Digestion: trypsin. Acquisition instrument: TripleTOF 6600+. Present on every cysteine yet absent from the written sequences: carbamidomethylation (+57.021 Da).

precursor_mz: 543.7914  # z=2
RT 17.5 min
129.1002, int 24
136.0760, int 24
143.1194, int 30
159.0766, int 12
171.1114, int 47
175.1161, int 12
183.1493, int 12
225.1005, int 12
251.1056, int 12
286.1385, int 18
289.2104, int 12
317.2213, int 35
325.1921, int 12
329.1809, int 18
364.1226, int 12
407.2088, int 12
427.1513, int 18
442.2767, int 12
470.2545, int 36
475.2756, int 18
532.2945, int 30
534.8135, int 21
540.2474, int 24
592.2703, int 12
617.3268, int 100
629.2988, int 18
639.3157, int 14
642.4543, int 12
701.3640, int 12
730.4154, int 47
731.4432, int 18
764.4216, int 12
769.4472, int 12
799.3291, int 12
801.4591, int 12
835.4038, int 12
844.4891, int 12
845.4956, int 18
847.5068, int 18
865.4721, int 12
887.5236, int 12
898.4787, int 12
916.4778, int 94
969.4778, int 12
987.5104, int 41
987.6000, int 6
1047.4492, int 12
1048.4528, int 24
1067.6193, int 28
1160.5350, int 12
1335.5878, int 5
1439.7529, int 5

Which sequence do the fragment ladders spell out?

Neutral precursor mass: 1085.568 Da, from m/z 543.7914 at charge 2+.

y series (read from the C-terminus; start 19.018, water plus a proton):
y1 175.1161: +156.0983 = R
y? 617.3268: +442.2107 = an unresolved gap
y? 730.4154: +113.0886 = L/I
y? 801.4591: +71.0437 = A
y? 916.4778: +115.0187 = D
y? 987.5104: +71.0326 = A
Remainder from the last y ion to MH+: 99.07 = V

From a start of one proton (1.007), the b ions read from the N-terminal end:
b2 171.1114: +170.1041 = a gap that may be A + V, or G + L/I (this step gives no order)
b3 286.1385: +115.0271 = D
b5 470.2545: +184.1160 = a gap that may be A + L/I (this step gives no order)

Together the steps give VADAL{442.2107}R, with each open stretch written as its mass. Each L may be isoleucine.

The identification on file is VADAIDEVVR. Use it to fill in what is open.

442.2107: DEVV, 442.206 by calculation
Calculated mass 1085.572 Da; observed 1085.568 Da.

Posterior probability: 0.99
Explained peaks: 175.1161 y1 | 617.3268 y5 | 730.4154 y6 | 801.4591 y7 | 916.4778 y8 | 987.5104 y9 | 171.1114 b2 | 286.1385 b3 | 470.2545 b5 | 898.4787 y8-H2O | 143.1194 a2